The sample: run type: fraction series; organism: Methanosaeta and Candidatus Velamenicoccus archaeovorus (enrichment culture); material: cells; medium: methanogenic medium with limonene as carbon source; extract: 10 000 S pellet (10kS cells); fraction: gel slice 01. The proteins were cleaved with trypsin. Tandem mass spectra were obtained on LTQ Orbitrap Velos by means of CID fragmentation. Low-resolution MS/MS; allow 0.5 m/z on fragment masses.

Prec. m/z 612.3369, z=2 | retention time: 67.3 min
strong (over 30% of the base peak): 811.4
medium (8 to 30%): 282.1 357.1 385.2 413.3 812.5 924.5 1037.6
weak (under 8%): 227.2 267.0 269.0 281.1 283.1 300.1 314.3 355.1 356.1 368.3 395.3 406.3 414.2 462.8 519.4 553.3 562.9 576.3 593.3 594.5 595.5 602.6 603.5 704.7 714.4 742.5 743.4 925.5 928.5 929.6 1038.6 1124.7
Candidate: VSILPSFFGEK [very strong]
Mods: none
Calculated mass: 1222.6598 Da
Precursor mass error: -0.4 ppm
Share of listed intensity explained: 77%
Bonds covered: 4 of 10
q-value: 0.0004
Neutral mass: 1222.659 Da
Order not shown by the fragments: V1-S2, P5-S6, F7-K11
Labelled peaks: y7 (811.4) | y7 isotope (812.5) | y8 (924.5) | b4 (413.3) | b3-18 (282.1) | a4 (385.2) | y9 (1037.6) | b3 (300.1) | p-18^2+ (603.5) | y9^2+ (519.4) | y8 isotope (925.5) | y7^2+ (406.3) | y9 isotope (1038.6) | y5^2+ (314.3) | y8^2+ (462.8) | b4-18 (395.3) | b4 isotope (414.2)